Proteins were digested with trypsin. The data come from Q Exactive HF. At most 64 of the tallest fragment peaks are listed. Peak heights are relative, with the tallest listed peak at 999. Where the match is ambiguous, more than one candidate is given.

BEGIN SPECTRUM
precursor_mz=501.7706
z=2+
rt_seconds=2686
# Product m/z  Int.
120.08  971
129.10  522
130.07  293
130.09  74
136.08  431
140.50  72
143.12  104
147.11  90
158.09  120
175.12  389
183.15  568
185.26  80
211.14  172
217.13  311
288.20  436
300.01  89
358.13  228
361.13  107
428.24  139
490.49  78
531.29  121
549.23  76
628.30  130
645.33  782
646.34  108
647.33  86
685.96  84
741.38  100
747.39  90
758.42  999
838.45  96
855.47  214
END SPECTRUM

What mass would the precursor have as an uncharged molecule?
The neutral mass is 1001.527 Da, from (m/z − 1.00728) × 2.

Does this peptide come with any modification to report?
No modification to report.

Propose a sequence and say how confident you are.
FPLNNELR
Confidence: secure
Could also be: none found

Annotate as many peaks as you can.
m/z 175.12: y1
m/z 288.20: y2
m/z 531.29: y4
m/z 645.33: y5
m/z 758.42: y6
m/z 855.47: y7
m/z 428.24: y7^2
m/z 158.09: y1-17
m/z 628.30: y5-17
m/z 741.38: y6-17
m/z 838.45: y7-17
m/z 217.13: a2
m/z 183.15: internal PL-28
m/z 211.14: internal PL
m/z 120.08: F immonium

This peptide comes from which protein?
Conidial surface nicotinamide adenine dinucleotide glycohydrolase nadA (nadA, Q4WL81, Aspergillus fumigatus), residues 64 to 71.

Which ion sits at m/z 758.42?
It is y6 at m/z 758.42: the last 6 residues (LNNELR), charge 1+.

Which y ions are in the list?
y1, y2, y4, y5, y6 and y7.